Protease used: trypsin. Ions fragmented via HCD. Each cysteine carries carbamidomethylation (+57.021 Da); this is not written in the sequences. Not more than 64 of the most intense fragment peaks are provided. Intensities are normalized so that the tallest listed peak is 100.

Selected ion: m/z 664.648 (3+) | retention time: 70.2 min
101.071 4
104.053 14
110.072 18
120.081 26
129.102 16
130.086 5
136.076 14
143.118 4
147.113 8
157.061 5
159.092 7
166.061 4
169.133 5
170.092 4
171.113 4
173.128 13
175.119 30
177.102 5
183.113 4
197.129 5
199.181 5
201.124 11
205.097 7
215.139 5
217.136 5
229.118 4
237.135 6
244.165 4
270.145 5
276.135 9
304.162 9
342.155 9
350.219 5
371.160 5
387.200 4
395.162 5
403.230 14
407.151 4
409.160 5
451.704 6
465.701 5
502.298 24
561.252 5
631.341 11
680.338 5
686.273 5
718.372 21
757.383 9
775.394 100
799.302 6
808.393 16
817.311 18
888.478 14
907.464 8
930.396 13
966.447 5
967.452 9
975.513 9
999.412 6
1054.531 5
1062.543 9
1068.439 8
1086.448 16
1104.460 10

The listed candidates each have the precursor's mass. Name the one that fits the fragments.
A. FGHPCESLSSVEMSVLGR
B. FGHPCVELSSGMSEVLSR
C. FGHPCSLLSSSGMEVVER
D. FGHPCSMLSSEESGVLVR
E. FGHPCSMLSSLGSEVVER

Option E, FGHPCSMLSSLGSEVVER.

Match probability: 0.99
Assignments:
ion	m/z
M immonium	104.053
H immonium	110.072
F immonium	120.081
LG-CO internal	143.118
LG internal	171.113
LS-CO internal	173.128
y(1)+	175.119
a(2)+	177.102
LS-H2O internal	183.113
LS internal	201.124
b(2)+	205.097
EV internal	229.118
y(2)+	304.162
b(3)+	342.155
y(3)+	403.230
b(7)++	409.160
b(8)++	465.701
y(4)+	502.298
y(5)+	631.341
b(6)+	686.273
y(6)+	718.372
y(7)-H2O+	757.383
y(7)+	775.394
b(7)-H2O+	799.302
b(7)+	817.311
y(8)+	888.478
b(8)+	930.396
y(9)+	975.513
b(9)-H2O+	999.412
y(10)+	1062.543
b(10)-H2O+	1086.448
b(10)+	1104.460